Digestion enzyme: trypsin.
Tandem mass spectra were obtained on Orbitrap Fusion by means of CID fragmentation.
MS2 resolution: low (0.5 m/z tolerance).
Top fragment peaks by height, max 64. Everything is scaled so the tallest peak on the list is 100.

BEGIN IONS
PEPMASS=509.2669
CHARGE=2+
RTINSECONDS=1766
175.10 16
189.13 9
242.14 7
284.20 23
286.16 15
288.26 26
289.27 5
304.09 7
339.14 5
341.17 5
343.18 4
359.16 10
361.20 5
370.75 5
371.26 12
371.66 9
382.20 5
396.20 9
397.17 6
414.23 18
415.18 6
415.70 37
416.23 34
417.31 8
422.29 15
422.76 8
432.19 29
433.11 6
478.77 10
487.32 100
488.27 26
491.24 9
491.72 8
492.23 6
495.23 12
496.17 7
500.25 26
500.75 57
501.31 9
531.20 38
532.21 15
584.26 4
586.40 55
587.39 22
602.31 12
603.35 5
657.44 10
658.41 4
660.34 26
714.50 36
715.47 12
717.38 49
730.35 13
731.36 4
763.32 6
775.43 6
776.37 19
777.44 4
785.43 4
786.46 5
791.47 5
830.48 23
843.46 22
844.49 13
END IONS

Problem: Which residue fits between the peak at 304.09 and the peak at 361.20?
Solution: The peaks are 57.11 apart, matching glycine (G) with residue mass 57.02.

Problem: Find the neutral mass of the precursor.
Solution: Mass (neutral) 1016.519 Da, computed as (m/z − 1.00728) × 2.

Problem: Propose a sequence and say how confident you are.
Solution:
#1 SSEGAVAQIR, 99%

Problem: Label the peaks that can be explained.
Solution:
y2 288.26
y3 416.23
y4 487.32
y5 586.40
y6 657.44
y7 714.50
y8++ 422.29
b3 304.09
b4 361.20
b5 432.19
b6 531.20
b7 602.31
b8 730.35
b3-H2O 286.16
b4-H2O 343.18
b5-H2O 414.23
b7-H2O 584.26
b2 or y1 175.10
y8 or b9 843.46
parent-H2O++ 500.75
b5-H2O isotope 415.18
y3 isotope 417.31
b5 isotope 433.11
y4 isotope 488.27
b6 isotope 532.21
y5 isotope 587.39
b7 isotope 603.35
y6 isotope 658.41
y7 isotope 715.47
b8 isotope 731.36

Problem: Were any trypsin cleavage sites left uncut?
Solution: There are none.

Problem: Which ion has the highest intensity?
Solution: That's y4 at m/z 487.32, in other words the last 4 residues (AQIR), charge 1+.